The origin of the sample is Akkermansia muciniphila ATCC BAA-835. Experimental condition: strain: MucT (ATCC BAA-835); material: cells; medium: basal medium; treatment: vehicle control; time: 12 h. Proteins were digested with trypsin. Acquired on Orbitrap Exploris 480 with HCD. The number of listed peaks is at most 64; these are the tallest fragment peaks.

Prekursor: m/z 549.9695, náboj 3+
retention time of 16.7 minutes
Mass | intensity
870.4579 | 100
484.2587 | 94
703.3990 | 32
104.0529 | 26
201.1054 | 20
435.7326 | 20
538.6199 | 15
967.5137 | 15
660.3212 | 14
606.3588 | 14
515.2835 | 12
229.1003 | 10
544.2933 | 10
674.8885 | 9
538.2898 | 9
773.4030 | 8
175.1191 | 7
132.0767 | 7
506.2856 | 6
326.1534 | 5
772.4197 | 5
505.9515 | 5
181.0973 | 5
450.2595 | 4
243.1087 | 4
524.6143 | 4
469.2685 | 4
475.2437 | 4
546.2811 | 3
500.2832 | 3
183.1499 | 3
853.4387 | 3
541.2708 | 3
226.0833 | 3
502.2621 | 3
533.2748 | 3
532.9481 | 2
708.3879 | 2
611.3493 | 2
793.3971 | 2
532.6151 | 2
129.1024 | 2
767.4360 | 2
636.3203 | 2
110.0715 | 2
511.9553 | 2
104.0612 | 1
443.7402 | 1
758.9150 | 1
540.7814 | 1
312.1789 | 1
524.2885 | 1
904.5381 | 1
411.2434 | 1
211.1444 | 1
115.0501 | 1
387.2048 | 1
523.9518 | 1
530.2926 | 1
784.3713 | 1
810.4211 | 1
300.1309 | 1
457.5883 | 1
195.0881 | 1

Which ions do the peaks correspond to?
- y12++, 703.3990
- y10++, 606.3588
- parent-NH3+++, 544.2933
- y11++, 674.8885
- y1, 175.1191
- y11+++, 450.2595
- b2, 243.1087
- y12+++, 469.2685
- y8++, 500.2832
- b2-NH3, 226.0833
- y4, 502.2621
- y13++, 767.4360
- immonium H, 110.0715
- y13+++, 511.9553
- y7++, 443.7402
- y13-NH3++, 758.9150
- b3, 300.1309

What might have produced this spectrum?
NQGHLVLIRDETPR
Est. probability: 0.99
Probably mixed in: MPPLNAYHR [z=2] - b2 229.1003, y2 312.1789, b3 326.1534, y3 475.2437, y4 546.2811, y5 660.3212, y6 773.4030, y7 870.4579, y8 967.5137